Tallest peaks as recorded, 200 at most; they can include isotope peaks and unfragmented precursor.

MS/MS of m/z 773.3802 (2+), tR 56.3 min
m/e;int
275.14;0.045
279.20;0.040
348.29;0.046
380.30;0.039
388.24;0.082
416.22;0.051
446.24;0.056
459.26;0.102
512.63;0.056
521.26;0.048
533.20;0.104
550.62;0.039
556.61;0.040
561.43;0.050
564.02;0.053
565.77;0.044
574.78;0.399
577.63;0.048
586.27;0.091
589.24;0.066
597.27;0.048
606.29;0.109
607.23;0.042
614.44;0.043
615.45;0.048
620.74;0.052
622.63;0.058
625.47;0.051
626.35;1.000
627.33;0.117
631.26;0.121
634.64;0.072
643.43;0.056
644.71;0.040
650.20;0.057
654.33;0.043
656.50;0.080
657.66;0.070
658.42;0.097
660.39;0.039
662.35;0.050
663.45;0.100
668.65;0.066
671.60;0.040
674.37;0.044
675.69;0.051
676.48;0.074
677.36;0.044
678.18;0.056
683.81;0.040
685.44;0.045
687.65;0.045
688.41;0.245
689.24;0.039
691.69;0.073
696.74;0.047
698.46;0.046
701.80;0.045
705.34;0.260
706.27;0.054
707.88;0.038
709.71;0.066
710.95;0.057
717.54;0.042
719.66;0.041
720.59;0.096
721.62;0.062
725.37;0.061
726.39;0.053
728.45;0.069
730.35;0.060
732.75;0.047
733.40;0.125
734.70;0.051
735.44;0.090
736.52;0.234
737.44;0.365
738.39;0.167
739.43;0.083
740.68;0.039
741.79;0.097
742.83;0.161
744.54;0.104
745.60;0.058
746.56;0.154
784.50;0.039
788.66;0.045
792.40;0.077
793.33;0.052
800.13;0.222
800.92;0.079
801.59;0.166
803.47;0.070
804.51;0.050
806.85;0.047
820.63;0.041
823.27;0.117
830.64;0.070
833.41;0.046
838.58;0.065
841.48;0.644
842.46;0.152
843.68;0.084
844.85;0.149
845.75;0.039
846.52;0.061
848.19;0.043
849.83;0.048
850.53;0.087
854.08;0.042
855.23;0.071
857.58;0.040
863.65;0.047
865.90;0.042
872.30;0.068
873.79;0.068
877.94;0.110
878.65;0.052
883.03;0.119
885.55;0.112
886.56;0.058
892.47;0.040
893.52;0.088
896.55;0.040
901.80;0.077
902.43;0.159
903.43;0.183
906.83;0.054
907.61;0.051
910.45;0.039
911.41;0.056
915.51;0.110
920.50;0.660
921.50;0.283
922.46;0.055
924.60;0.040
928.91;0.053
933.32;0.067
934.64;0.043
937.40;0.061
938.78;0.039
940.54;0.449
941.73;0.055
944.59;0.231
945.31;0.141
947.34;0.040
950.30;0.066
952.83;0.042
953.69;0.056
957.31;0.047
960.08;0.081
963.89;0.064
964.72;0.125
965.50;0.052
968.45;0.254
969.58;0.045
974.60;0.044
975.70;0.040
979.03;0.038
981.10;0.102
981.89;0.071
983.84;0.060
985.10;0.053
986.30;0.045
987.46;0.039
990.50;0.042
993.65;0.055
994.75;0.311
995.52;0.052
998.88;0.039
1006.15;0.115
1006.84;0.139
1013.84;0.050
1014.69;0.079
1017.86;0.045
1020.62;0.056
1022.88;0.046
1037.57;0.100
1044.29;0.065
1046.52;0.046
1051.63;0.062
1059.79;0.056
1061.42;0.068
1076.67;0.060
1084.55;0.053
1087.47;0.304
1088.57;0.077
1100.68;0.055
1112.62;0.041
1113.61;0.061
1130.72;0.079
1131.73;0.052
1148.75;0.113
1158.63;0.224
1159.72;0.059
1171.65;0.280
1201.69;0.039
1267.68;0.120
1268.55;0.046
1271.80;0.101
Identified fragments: 275.14 b2, 279.20 y2, 388.24 b3, 416.22 y3, 459.26 b4, 589.24 b5-NH3, 606.29 b5, 607.23 b5 isotope, 626.35 y5, 627.33 y5 isotope, 688.41 b6-NH3, 689.24 b6-NH3 isotope, 705.34 b6, 706.27 b6 isotope, 737.44 y6-NH3, 738.39 y6-NH3 isotope, 792.40 b7, 841.48 y7, 842.46 y7 isotope, 902.43 b8-H2O, 903.43 b8-NH3, 920.50 b8, 921.50 b8 isotope, 940.54 y8, 941.73 y8 isotope, 1087.47 y9, 1088.57 y9 isotope, 1112.62 b10-H2O, 1113.61 b10-NH3, 1158.63 y10, 1159.72 y10 isotope, 1267.68 b11, 1268.55 b11 isotope, 1271.80 y11
Leading candidate: NC[Carbamidomethyl]IAFVSQPLHPY
Confidence: almost certain
Modifications: carbamidomethylation on C2
Formula: C71H104N18O19S
Calculated mass: 1544.7446 Da
Precursor mass error: +0.8 ppm
Matched intensity: 35%
Backbone bonds with an ion: 9 of 12
Protein: Alpha-type IP39 (a-IP39, Q65Z39)

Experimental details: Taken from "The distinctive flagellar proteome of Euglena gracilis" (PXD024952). Taxonomy: Euglena gracilis. Conditions of this sample: strain: Z1; medium: Hutner's medium; material: flagellar fraction. enzyme=trypsin. Data were collected with CID fragmentation on LTQ Orbitrap Velos. Fragment m/z values are accurate only to about 0.5.